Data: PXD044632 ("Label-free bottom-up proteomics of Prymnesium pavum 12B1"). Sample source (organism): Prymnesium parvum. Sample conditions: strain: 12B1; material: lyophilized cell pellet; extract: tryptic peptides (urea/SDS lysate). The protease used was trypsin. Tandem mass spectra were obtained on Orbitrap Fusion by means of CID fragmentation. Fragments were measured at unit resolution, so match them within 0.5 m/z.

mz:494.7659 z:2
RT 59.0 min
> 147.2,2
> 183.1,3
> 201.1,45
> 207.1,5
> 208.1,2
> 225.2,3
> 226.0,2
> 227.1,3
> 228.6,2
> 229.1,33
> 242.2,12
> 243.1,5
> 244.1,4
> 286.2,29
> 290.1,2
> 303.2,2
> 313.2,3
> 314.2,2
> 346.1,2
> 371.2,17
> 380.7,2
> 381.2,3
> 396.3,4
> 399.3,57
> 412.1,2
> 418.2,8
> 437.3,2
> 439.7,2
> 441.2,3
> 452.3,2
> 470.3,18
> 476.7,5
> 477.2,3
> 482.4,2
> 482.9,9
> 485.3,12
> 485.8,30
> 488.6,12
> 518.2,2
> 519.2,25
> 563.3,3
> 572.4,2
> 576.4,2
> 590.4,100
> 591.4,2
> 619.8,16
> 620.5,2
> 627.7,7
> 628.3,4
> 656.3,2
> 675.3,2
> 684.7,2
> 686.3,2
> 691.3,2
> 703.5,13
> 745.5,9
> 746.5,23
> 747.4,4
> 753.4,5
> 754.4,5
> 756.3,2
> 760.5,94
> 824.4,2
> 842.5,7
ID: DLGLATDGVK (0.99)
Calculated mass: 987.5237 Da; Error: -6.5 ppm; Cleavages seen: 7 of 9; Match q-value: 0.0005; From protein: SAP domain-containing protein (AB1Y20_007816, A0AB34IUX6); Protein positions: 53-62; Protein's organism: Prymnesium parvum; Stretches of unproven order: D1-L2, G8-V9
Peak annotations: a_2 201.1; b_2 229.1; b_3 286.2; y_3 303.2; a_4 371.2; y_8^2+ 380.7; b_4-H2O 381.2; b_4 399.3; y_4 418.2; b_5-H2O 452.3; b_5 470.3; precursor-H2O^2+ 485.8; y_5 519.2; y_6-H2O 572.4; y_6 590.4; y_6 13C 591.4; y_7 703.5; y_8 760.5; b_9-H2O 824.4; b_9 842.5